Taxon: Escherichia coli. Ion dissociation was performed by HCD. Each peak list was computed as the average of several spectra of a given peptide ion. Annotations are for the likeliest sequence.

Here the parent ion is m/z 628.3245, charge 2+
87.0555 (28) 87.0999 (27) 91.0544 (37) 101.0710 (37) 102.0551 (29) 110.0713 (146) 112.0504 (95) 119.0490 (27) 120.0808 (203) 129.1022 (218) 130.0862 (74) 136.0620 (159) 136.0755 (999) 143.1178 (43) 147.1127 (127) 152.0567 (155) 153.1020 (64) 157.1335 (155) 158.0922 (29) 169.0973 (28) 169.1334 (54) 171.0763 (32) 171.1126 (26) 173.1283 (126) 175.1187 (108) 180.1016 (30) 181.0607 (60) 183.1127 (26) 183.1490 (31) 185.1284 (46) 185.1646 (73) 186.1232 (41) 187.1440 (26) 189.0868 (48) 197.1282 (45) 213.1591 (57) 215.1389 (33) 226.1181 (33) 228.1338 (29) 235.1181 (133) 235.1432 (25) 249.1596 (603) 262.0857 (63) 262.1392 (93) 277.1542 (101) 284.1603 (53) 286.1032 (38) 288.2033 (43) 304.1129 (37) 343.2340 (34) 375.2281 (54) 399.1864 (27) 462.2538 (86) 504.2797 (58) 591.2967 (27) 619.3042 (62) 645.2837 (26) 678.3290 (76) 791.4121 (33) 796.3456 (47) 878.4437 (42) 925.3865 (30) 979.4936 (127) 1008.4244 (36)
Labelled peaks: {"147.1127": "y1 +K", "262.1392": "y2 +D", "462.2538": "y4 +SL", "591.2967": "y5 +E", "678.3290": "y6 +S", "791.4121": "y7 +L", "878.4437": "y8 +S", "979.4936": "y9 +T", "277.1542": "b2 +YI", "129.1022": "y1-H2O", "130.0862": "y1-NH3", "249.1596": "a2", "171.0763": "internal TS-H2O", "187.1440": "internal IT-CO", "189.0868": "internal TS", "197.1282": "internal IT-H2O", "215.1389": "internal IT", "286.1032": "internal SES-H2O", "304.1129": "internal SES", "102.0551": "immonium E", "136.0755": "immonium Y"}
Proposed peptide: YITSLSESLDK
P(correct): 99%
Calculated mass: 1254.6343 Da | Matched intensity: 52% | Cleavages seen: 8 of 10